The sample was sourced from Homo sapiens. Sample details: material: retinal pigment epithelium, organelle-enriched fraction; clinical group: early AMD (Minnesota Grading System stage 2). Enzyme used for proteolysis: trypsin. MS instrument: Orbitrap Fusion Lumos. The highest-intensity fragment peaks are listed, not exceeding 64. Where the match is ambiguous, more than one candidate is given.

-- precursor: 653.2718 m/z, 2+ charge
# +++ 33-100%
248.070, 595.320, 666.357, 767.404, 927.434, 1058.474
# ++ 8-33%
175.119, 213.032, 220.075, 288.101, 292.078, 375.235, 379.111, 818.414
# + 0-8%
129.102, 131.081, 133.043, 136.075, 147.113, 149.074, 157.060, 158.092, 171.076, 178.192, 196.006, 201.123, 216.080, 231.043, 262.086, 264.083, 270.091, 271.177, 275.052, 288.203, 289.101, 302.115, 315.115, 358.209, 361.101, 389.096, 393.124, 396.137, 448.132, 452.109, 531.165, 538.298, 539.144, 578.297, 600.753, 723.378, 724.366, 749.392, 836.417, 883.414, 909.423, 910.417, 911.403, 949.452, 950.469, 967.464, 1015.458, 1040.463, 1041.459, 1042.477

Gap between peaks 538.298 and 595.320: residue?
With a residue mass of 57.021, glycine (G) matches the gap of 57.022.

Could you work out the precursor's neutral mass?
With 1.00728 as the proton mass, (m/z − 1.00728) × 2 = 1304.529 Da.

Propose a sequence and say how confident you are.
SC(+57.02)MC(+57.02)TAGYSLR (confident, 99%)

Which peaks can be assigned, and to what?
imm. C(cam)	133.043
imm. Y	136.075
y1-NH3+	158.092
y1+	175.119
int. SL	201.123
a2+	220.075
b2+	248.070
int. C(+57.02)T	262.086
int. C(+57.02)M-CO	264.083
y2-NH3+	271.177
y2+	288.203
int. C(+57.02)M	292.078
y3-NH3+	358.209
b3-H2O+	361.101
y3+	375.235
b3+	379.111
int. MC(+57.02)T	393.124
int. C(+57.02)MC(+57.02)	452.109
y4+	538.298
b4+	539.144
y5-NH3+	578.297
y5+	595.320
y10-H2O++	600.753
y6+	666.357
y7-H2O+	749.392
y7+	767.404
y8-H2O+	909.423
y8+	927.434
y9-H2O+	1040.463
y9-H2O+ isotope	1041.459
y9+	1058.474

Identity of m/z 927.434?
At m/z 927.434 the ion is y8+, which denotes the last 8 residues (CTAGYSLR), charge 1+.

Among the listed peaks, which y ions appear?
y1, y2, y3, y4, y5, y6, y7, y8 and y9.